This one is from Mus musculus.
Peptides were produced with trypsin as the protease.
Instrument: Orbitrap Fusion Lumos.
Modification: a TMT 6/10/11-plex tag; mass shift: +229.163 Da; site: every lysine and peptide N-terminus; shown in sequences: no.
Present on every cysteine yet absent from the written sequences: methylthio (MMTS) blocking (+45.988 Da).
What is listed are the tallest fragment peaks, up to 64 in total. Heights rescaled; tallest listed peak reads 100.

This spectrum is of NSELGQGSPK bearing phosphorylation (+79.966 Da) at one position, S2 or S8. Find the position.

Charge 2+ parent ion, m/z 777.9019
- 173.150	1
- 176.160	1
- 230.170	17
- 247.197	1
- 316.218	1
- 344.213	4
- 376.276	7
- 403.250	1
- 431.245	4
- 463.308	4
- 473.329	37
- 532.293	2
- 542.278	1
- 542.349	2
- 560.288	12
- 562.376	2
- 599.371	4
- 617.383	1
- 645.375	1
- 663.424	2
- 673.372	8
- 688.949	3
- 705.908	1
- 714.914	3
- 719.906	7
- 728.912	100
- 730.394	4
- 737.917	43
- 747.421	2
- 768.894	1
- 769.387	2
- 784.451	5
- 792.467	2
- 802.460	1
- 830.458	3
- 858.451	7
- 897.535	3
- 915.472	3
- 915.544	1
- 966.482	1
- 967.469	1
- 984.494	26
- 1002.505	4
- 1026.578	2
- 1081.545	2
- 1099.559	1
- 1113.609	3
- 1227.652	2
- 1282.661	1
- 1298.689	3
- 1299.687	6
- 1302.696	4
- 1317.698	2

Site assignment: S8 (NSELGQGS[Phospho]PK). The evidence from b3 at 560.288, b4 at 673.372 and b6 at 858.451 fits S8 and not S2.

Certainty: almost certain
Fragment matches: 376.28 = y1, 473.33 = y2, 344.21 = b1, 431.25 = b2, 560.29 = b3, 673.37 = b4, 730.39 = b5, 858.45 = b6, 915.47 = b7, 542.35 = y3-H3PO4, 599.37 = y4-H3PO4, 784.45 = y6-H3PO4, 897.54 = y7-H3PO4, 1026.58 = y8-H3PO4, 1113.61 = y9-H3PO4, 542.28 = b3-H2O, 984.49 = b8-H3PO4, 1081.55 = b9-H3PO4, 316.22 = a1, 403.25 = a2, 532.29 = a3, 645.38 = a4, 830.46 = a6, 728.91 = precursor-H3PO4^2, 768.89 = precursor-H2O^2, 769.39 = precursor-NH3^2, 230.17 = cleaved tag